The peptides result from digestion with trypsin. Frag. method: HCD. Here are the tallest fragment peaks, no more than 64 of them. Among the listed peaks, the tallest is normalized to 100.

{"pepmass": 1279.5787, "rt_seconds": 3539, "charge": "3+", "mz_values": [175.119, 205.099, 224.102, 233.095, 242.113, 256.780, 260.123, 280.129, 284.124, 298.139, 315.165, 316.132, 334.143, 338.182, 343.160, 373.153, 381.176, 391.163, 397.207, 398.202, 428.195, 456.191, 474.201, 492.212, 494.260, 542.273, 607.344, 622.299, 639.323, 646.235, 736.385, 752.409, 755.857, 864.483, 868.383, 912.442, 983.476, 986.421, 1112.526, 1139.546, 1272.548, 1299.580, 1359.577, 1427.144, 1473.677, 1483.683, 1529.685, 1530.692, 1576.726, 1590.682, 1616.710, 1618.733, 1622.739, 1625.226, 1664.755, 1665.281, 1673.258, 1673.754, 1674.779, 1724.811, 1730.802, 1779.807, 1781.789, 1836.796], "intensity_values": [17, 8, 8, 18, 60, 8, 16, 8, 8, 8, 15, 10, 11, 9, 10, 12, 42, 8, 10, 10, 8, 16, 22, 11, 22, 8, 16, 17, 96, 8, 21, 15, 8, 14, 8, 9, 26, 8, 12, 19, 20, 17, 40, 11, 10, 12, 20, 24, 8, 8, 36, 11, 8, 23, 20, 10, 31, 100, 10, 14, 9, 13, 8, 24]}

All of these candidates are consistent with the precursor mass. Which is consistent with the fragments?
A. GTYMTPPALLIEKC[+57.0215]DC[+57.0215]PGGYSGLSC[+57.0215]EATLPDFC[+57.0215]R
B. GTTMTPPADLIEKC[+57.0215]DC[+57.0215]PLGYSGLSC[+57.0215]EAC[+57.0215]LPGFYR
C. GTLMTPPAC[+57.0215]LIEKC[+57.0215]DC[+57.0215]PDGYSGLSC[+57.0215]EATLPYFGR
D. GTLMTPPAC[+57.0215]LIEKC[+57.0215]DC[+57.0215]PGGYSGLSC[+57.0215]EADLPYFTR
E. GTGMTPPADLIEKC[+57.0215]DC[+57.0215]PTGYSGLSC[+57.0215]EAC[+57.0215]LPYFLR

Candidate B. Matched b and y ions by option: 1 for A, 17 for B, 5 for C, 2 for D and 1 for E.

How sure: 99%
Peak labels: 175.119 [y1]; 205.099 [int TM-CO]; 233.095 [int TM]; 242.113 [b3-H2O]; 260.123 [b3]; 284.124 [int PAD]; 316.132 [int TTM-H2O]; 334.143 [int TTM]; 338.182 [y2]; 373.153 [b4-H2O]; 381.176 [int PPAD]; 391.163 [b4]; 397.207 [int PADL]; 428.195 [int C[+57.0215]PLG]; 474.201 [b5-H2O]; 492.212 [b5]; 494.260 [int PPADL]; 542.273 [y4]; 607.344 [int PPADLI]; 622.299 [y5-NH3]; 639.323 [y5]; 752.409 [y6]; 912.442 [y7]; 983.476 [y8]; 1112.526 [y9]; 1272.548 [y10]; 1359.577 [y11]; 1529.685 [y13]; 1530.692 [y13+i]; 1590.682 [b29-H2O^2]; 1616.710 [y14]; 1664.755 [y29-NH3^2]; 1673.258 [y29^2]; 1673.754 [y29^2+i]; 1836.796 [y16]